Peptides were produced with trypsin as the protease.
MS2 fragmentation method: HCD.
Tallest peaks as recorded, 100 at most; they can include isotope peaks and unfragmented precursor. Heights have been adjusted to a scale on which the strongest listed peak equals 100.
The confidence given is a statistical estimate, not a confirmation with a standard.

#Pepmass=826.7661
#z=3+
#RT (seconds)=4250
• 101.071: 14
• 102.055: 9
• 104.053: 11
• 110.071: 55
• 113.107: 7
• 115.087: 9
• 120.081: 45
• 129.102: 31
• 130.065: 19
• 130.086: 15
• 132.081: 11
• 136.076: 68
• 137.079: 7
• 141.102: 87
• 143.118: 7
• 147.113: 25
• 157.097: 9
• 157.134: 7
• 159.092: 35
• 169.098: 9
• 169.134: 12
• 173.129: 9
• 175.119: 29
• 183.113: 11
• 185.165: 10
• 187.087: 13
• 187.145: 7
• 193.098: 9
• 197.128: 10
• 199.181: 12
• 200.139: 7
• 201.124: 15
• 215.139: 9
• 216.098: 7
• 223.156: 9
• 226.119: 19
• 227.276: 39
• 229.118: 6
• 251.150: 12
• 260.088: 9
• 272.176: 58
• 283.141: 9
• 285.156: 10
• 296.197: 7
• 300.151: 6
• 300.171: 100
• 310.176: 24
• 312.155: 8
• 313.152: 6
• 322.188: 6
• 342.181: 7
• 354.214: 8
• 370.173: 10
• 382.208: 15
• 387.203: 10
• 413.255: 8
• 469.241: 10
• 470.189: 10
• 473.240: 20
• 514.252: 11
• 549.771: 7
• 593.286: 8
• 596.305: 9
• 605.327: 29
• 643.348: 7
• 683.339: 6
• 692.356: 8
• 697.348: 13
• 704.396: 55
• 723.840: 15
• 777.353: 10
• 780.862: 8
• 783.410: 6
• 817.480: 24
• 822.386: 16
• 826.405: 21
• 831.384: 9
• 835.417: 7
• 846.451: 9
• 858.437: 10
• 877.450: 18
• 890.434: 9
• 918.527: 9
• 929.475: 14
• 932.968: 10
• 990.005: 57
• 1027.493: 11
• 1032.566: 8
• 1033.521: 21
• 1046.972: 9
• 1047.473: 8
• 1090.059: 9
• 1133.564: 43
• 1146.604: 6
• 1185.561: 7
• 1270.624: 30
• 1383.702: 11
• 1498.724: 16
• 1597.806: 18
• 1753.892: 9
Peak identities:
  147.113 y1
  310.176 y2
  473.240 y3
  643.348 y5
  858.437 y7
  929.475 y8
  1133.564 y10
  1270.624 y11
  1383.702 y12
  692.356 y12^2
  1498.724 y13
  1597.806 y14
  1753.892 y16
  877.450 y16^2
  990.005 y18^2
  1033.521 y19^2
  1090.059 y20^2
  300.171 b2
  413.255 b3
  129.102 y1-18
  130.086 y1-17
  285.156 y4-17^2
  932.968 y17-17^2
  272.176 a2
  157.097 internal GV
  173.129 internal LS-28
  183.113 internal LS-18
  201.124 internal LS
  216.098 internal TN
  223.156 internal LH-28
  226.119 internal PQ
  229.118 internal DL
  251.150 internal LH
  283.141 internal PQG
  313.152 internal SPQ
  370.173 internal SPQG
  382.208 internal PQGV
  387.203 internal WLS
  596.305 internal PQGVVD
  101.071 immonium Q
  110.071 immonium H
  120.081 immonium F
  136.076 immonium Y
  159.092 immonium W
  137.079 immonium Y isotope
Top hit: IWLSPQGVVDLHGFATNGLYYK (0.99)
Mods: none | Formula: C118H172N28O31 | Theoretical neutral mass: 2477.2743 Da | Precursor error: +0.9 ppm | Share of listed intensity explained: 57% | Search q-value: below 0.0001 | Precursor neutral mass: 2477.276 Da | Order not shown by the fragments: I1-W2, P5-Q6, G7-V8, G13-F14, T16-N17, G18-L19